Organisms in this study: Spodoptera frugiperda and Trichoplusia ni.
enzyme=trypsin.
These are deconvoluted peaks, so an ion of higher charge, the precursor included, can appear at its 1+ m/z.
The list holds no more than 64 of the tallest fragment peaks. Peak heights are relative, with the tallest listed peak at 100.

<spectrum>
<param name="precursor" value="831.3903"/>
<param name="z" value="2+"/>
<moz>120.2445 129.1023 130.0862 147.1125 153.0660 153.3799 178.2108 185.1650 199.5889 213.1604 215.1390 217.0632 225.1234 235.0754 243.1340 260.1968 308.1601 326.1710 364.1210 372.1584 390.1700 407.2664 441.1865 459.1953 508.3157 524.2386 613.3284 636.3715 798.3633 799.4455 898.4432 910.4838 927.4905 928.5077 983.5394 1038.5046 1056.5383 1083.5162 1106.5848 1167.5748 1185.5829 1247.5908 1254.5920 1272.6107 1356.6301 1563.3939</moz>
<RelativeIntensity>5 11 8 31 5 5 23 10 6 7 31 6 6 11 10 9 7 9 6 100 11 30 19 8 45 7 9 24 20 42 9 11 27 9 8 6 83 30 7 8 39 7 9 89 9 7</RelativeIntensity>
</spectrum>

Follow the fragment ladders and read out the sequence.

At charge 2+, a precursor m/z of 831.3903 gives a neutral mass of 1660.766 Da.

y series | from C-terminus | start H2O + H+ (19.018):
y1 147.1125: +128.0947 = K
y2 260.1968: +113.0843 = L/I
y3 407.2664: +147.0696 = F
y4 508.3157: +101.0493 = T
y5 636.3715: +128.0558 = Q
y7 927.4905: +291.1190 = a gap that could be Q + Y
y8 1056.5383: +129.0478 = E
y9 1185.5829: +129.0446 = E
y10 1272.6107: +87.0278 = S
Between the last y ion and the whole peptide (MH+): 389.16 = a stretch that the mass alone does not identify

Reading the b ions from the N-terminus, with a proton (1.007) as the start:
b2 243.1340: +242.1267 = a gap that could be E + L/I, or K + N
b3 390.1700: +147.0360 = M(+15.99)

These singly charged ions give only part of the sequence: <gap 242.1267>M(ox)SEE<gap 291.1190>QTFLK. Each L may be isoleucine.

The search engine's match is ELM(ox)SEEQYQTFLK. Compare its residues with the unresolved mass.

242.1267 Da is EL, whose residues add up to 242.127.
291.1190 Da is QY, whose residues add up to 291.122.
Whole peptide: calculated 1660.765 Da, measured 1660.766.

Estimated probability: 0.99
Peak identities:
y1-H2O 129.1023
y1-NH3 130.0862
y1 147.1125
a2 215.1390
int. M(ox)S-H2O 217.0632
b2-H2O 225.1234
int. M(ox)S 235.0754
b2 243.1340
y2 260.1968
b3-CH4SO 326.1710
b3-H2O 372.1584
b3 390.1700
y3 407.2664
b4-H2O 459.1953
y4 508.3157
y5 636.3715
y7 927.4905
y8 1056.5383
y9-H2O 1167.5748
y9 1185.5829
y10-H2O 1254.5920
y10 1272.6107